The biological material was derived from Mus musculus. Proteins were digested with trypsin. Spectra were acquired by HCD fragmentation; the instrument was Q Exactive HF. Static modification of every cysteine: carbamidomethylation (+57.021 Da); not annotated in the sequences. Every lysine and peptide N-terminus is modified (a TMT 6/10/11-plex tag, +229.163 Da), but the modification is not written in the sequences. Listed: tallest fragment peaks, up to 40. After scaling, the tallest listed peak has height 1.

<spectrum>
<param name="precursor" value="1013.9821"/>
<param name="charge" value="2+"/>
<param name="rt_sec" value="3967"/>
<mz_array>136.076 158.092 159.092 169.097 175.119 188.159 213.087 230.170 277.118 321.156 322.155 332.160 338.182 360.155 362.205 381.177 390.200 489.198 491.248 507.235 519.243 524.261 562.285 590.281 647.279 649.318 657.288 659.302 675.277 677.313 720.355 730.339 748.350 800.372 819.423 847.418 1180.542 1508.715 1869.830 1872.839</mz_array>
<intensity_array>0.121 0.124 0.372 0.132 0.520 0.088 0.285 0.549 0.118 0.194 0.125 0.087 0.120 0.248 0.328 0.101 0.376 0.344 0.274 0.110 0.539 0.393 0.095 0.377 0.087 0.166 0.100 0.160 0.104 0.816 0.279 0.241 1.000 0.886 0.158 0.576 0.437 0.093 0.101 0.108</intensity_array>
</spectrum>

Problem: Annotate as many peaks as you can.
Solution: 748.350 b5, 800.372 y5, 677.313 b4, 847.418 b6, 230.170 whole tag, 519.243 b2, 175.119 y1, 1180.542 y9, 524.261 y3, 590.281 b3, 390.200 b1, 159.092 Imm-W, 489.198 int. PDFE, 362.205 a1, 213.087 int. PD, 720.355 a5, 491.248 a2, 360.155 int. PDF, 730.339 b5-H2O, 321.156 y2-NH3, 649.318 a4, 659.302 b4-H2O, 819.423 a6, 169.097 int. PA, 158.092 y1-NH3, 136.076 Imm-Y, 338.182 y2, 277.118 int. FE, 507.235 y3-NH3, 675.277 int. PDFEW, 381.177 int. PAPD, 657.288 int. PAPDFE, 562.285 a3, 1508.715 y13

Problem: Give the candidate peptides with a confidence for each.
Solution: CEASAVPAPDFEWYR
How sure: near certain
Next best: none

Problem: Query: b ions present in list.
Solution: b1, b2, b3, b4, b5 and b6.

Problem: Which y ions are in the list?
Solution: y1, y2, y3, y5, y9 and y13.

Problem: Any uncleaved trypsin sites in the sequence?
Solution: Zero.

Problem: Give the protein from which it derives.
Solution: Limbic system-associated membrane protein (Lsamp, Q8BLK3), residues 239 to 253.